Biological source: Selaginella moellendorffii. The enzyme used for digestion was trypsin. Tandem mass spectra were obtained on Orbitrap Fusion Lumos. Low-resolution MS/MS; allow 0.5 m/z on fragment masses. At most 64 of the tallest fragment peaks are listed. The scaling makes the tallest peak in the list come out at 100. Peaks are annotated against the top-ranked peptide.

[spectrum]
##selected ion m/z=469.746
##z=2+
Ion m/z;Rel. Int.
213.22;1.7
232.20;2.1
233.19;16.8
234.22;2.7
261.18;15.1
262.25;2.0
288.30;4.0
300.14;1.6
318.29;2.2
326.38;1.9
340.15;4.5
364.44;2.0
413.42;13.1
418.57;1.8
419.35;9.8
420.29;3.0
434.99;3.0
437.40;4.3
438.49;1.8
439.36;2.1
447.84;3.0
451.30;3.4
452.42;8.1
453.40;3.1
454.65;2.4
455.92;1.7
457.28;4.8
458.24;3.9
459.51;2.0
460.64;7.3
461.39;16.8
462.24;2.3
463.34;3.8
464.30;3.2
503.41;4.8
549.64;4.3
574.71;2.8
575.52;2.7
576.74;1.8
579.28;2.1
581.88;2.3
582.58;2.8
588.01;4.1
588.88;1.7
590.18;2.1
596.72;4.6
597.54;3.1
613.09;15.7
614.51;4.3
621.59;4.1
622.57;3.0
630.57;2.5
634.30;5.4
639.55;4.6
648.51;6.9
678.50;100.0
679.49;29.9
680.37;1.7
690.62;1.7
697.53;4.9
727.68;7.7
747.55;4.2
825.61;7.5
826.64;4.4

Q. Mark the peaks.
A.
  232.20 y2
  678.50 y6
  825.61 y7
  413.42 y7++
  261.18 b2
  318.29 b3
  579.28 b5
  747.55 b7-NH3
  233.19 a2
  679.49 y6 iso1
  826.64 y7 iso1

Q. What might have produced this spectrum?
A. IFGFNQGR, probability 0.95